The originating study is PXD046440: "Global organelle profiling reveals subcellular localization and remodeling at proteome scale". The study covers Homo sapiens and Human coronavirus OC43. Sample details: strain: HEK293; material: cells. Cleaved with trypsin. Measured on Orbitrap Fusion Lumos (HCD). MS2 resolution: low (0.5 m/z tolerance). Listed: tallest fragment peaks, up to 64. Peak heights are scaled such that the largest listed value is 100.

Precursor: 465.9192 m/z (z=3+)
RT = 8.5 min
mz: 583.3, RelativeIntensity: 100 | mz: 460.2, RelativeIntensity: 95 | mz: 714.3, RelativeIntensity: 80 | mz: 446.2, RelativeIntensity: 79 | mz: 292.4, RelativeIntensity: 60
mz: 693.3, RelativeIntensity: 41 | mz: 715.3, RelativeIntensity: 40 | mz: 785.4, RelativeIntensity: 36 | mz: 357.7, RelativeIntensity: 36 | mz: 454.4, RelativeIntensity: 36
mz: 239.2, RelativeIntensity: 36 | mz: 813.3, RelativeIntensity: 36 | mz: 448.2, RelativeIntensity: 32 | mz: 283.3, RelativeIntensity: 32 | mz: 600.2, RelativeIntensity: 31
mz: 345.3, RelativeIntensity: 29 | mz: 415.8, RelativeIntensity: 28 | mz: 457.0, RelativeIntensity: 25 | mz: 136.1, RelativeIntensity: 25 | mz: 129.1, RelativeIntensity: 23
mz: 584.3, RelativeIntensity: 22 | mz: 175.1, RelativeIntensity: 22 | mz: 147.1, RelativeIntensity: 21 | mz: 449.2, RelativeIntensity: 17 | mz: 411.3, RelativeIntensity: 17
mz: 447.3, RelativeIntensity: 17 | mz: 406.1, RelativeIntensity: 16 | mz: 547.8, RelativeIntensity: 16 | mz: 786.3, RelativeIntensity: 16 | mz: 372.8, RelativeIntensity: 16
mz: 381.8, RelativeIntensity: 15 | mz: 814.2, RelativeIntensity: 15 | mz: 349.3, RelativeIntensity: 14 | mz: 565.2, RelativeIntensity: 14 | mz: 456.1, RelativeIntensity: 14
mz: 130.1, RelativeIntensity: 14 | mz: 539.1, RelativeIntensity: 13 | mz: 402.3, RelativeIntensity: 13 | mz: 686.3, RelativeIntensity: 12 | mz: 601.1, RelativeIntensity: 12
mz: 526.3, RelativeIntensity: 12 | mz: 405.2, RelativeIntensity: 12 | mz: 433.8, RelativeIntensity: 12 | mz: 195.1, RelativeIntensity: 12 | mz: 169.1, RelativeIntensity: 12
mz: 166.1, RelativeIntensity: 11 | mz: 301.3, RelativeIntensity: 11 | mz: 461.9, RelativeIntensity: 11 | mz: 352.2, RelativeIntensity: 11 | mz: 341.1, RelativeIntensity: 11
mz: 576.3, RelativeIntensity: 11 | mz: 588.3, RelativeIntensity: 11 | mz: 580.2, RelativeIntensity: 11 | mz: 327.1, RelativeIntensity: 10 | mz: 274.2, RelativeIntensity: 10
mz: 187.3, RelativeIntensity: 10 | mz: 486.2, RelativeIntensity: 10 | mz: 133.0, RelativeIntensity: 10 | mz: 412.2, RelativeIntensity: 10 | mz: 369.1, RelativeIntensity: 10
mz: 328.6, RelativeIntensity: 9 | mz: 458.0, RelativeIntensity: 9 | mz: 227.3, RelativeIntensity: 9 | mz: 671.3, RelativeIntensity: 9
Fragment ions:
175.1 y1
274.2 y2
345.3 y3
446.2 y4
583.3 y5
292.4 y5²⁺
187.3 b3²⁺
486.2 b4
600.2 b5
714.3 b6
357.7 b6²⁺
813.3 b7
526.3 b9²⁺
460.2 prec-H2O³⁺
447.3 y4 iso1
584.3 y5 iso1
601.1 b5 iso1
715.3 b6 iso1
814.2 b7 iso1
Suggested sequence: SRELNNVHTAVR
Match probability: 99%
Not ruled out: none
Calculated mass: 1394.7379 Da; Explained intensity: 49%; Backbone bonds with an ion: 9 of 11; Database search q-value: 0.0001; From protein: Vezatin (VEZT, Q9HBM0); Neutral mass: 1394.736 Da; Order taken from the database: S1-E3